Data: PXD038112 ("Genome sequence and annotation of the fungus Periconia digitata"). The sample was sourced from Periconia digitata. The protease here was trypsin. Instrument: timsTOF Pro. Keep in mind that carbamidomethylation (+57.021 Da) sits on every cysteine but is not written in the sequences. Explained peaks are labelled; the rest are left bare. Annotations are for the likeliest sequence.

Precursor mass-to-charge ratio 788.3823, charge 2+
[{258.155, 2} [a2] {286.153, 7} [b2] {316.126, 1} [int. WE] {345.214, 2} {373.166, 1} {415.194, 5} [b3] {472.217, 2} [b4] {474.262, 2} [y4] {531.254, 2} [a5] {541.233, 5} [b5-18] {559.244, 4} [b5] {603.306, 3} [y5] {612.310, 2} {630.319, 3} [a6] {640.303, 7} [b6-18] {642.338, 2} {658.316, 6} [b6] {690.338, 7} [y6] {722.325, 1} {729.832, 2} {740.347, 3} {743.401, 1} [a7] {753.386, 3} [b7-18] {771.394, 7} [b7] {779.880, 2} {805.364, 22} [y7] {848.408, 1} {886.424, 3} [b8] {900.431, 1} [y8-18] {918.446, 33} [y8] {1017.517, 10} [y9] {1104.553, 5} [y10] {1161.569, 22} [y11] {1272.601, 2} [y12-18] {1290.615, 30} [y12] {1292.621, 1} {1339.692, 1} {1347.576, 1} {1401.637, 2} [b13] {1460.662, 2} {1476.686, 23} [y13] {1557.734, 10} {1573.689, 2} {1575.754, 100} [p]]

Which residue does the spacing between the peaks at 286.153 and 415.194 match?
The interval measures 129.041 and matches glutamate (E), residue mass 129.043.

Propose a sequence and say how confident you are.
VWEGSVLDSEEGIR
Probability correct: 0.99

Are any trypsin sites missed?
None.